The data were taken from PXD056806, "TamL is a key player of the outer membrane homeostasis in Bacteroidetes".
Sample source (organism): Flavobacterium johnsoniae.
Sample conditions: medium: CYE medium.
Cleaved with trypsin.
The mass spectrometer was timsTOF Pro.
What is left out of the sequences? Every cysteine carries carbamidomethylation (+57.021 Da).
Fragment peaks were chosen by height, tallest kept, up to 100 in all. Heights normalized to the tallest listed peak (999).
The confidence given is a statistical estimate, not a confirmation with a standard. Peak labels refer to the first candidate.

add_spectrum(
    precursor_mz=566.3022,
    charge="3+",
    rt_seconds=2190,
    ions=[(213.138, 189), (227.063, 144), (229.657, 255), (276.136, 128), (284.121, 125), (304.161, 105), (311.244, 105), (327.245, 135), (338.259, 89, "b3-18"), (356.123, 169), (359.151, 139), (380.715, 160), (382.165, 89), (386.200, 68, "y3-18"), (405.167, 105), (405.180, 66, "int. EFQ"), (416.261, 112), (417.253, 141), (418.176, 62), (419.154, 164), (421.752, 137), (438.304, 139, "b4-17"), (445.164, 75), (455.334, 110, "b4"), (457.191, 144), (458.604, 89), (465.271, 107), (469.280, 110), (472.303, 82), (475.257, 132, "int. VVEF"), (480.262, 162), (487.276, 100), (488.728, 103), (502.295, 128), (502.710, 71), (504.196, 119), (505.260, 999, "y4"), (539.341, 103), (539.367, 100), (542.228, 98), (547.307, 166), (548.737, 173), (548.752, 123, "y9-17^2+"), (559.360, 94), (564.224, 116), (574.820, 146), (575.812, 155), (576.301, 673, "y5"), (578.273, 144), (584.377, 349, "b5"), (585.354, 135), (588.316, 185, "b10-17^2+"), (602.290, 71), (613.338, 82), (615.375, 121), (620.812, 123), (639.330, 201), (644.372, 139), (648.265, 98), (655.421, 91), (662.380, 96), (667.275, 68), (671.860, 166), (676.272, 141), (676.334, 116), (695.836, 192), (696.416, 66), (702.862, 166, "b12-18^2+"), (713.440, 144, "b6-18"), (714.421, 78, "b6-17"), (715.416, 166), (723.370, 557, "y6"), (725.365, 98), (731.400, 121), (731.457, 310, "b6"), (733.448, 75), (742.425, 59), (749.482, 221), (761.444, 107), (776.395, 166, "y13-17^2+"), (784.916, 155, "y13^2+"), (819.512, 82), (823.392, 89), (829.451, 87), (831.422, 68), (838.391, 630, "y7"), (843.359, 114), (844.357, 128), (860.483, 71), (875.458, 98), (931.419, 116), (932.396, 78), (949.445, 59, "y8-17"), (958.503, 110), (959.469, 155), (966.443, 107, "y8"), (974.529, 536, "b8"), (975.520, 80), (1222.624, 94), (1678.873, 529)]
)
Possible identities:
#1 KKVVEFQDFATEQK: confident
Elemental formula: C77H121N19O24
Calculated monoisotopic mass: 1695.8832 Da
Mass error: +0.9 ppm
Cleavages seen: 8 of 13
Stretches of unproven order: K2-V4, T11-K14